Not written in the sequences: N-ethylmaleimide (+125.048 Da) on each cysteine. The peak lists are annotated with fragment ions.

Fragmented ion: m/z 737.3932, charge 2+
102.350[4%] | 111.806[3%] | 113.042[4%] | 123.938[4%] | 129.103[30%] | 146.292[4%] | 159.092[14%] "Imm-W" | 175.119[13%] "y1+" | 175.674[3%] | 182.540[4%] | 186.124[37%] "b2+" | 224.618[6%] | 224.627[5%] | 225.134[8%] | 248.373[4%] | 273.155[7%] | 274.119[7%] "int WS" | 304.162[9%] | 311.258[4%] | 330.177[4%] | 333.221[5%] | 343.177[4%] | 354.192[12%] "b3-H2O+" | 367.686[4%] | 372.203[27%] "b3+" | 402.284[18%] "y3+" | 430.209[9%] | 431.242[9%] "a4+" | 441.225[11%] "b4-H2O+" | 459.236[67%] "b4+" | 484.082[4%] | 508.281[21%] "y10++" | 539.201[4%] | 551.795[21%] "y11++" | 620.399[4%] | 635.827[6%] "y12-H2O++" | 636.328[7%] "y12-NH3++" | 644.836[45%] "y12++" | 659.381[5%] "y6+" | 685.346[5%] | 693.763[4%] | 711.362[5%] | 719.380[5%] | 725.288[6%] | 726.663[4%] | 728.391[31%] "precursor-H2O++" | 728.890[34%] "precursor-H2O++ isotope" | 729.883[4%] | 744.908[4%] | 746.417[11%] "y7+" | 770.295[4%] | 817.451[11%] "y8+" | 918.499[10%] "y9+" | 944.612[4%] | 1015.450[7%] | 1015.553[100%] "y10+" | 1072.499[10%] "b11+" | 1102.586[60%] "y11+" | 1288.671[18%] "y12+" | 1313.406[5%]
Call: GKWSPTASAADKVR
ID confidence: secure, 99%
Modified residues: none
Elemental formula: C64H104N20O20
Calculated monoisotopic mass: 1472.7736 Da
Mass error: -1.2 ppm
Bond coverage: 9 of 13
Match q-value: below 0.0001
From protein: Staphylococcal nuclease domain-containing protein 1 (Tudor-SN, Q9W0S7)
Location: 163-176

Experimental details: Derived from Drosophila melanogaster. Sample details: strain: S2R+; material: cells; genotype: control knockdown (lacZ dsRNA). Digest: trypsin. Precursors were fragmented using HCD; instrument: Q Exactive Plus.